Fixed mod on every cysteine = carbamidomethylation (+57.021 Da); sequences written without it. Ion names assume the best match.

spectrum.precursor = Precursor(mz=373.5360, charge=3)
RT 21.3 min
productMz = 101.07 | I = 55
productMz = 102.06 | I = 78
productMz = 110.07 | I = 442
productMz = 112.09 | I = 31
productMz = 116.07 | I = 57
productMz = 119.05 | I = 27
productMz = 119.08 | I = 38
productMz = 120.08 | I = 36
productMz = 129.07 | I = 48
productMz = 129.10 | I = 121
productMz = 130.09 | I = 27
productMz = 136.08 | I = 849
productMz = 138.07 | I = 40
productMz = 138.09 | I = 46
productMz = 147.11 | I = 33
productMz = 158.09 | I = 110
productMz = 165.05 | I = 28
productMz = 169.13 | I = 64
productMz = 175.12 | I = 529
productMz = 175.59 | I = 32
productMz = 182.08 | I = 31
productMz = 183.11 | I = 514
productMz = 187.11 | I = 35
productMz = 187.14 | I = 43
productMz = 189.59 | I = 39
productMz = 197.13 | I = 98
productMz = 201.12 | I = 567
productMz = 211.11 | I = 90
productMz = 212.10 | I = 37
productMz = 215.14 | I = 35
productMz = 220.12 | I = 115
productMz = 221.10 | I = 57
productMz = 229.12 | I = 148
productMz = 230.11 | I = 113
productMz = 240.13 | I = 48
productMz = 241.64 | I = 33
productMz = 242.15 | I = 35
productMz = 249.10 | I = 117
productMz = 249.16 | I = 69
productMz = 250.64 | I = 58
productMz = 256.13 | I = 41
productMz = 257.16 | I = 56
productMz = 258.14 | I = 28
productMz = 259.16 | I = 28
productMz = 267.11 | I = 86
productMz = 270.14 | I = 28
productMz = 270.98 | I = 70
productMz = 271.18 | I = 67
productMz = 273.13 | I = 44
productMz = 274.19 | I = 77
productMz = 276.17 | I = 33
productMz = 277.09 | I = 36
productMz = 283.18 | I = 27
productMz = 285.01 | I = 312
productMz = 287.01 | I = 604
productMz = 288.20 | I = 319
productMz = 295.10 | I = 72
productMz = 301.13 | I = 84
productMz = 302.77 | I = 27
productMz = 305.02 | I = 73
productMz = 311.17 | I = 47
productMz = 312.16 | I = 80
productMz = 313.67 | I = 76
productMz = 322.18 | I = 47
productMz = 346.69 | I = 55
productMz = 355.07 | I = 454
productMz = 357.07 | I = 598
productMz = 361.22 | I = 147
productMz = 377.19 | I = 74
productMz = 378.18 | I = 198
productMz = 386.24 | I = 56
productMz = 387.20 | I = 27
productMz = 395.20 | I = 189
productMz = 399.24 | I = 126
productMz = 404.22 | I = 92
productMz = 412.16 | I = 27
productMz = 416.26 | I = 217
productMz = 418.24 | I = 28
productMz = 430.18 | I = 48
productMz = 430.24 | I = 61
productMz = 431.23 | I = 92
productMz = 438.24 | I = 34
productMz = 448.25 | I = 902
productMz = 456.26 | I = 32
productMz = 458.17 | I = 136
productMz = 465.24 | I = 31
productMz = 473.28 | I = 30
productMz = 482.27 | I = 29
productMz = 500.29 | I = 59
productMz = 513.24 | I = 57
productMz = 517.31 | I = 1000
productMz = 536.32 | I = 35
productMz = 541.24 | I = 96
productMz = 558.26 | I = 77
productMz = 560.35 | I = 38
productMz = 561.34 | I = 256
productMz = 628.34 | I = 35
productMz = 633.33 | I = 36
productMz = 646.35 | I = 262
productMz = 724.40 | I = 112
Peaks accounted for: 102.06 [immonium E]; 110.07 [immonium H]; 112.09 [immonium R-NH3]; 136.08 [immonium Y]; 158.09 [y1-NH3]; 175.12 [y1]; 189.59 [b3-NH3^2+]; 240.13 [b2-H2O]; 257.16 [y2-NH3]; 258.14 [b2]; 274.19 [y2]; 361.22 [y3]; 377.19 [b3-H2O]; 378.18 [b3-NH3]; 395.20 [b3]; 430.24 [y4-H2O]; 431.23 [y7^2+]; 448.25 [y4]; 541.24 [b4-NH3]; 558.26 [b4]; 561.34 [y5]; 724.40 [y6]
Call: KEHYLSSVR (99%)
Chemical formula: C49H79N15O15 | Precursor mass error: -1.6 ppm | Matched intensity: 34% | Cleavages seen: 7 of 8 | Order taken from the database: K1-E2

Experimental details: Species listed for the study: Mus musculus and Rattus norvegicus. The sample: genotype: T178B knockdown (shRNA); treatment: affinity purification with anti-PTPRS; method: Q Exactive HF-X, HCD top25. Protease used: trypsin.